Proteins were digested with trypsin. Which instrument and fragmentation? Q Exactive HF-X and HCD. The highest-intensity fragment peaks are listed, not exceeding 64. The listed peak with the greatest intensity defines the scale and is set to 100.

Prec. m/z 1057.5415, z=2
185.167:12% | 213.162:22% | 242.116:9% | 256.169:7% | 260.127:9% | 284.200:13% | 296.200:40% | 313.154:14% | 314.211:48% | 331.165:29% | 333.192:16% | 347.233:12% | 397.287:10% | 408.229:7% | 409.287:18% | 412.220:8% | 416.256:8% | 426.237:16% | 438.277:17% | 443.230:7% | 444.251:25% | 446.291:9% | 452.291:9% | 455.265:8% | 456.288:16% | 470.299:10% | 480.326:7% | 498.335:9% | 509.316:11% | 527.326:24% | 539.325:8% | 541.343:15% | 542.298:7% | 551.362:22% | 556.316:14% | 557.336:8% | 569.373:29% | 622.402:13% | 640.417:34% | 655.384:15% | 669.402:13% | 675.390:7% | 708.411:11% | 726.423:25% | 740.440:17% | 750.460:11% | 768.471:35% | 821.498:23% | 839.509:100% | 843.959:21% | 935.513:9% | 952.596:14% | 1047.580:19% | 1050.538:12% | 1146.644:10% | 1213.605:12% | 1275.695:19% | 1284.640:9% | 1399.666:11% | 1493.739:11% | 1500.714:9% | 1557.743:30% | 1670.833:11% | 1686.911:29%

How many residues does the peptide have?
20 residues.

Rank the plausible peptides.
{"STAALLGTDAYDLM[Oxidation]TQIASR": 0.99}

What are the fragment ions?
333.192 [y3 +ASR], 675.390 [y6 +TQI], 935.513 [y8 +LM[Oxidation]], 1050.538 [y9 +D], 1213.605 [y10 +Y], 1284.640 [y11 +A], 1399.666 [y12 +D], 1500.714 [y13 +T], 1557.743 [y14 +G], 1670.833 [y15 +L], 260.127 [b3 +STA], 331.165 [b4 +A], 444.251 [b5 +L], 557.336 [b6 +L], 1493.739 [y14-CH4SO], 242.116 [b3-H2O], 313.154 [b4-H2O], 426.237 [b5-H2O], 539.325 [b6-H2O], 416.256 [a5], 256.169 [internal AAL], 284.200 [internal LLG]

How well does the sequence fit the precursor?
Calculated m/z 1057.5253 implies an error of +15.3 ppm.

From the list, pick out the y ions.
y3, y6, y8, y9, y10, y11, y12, y13, y14 and y15.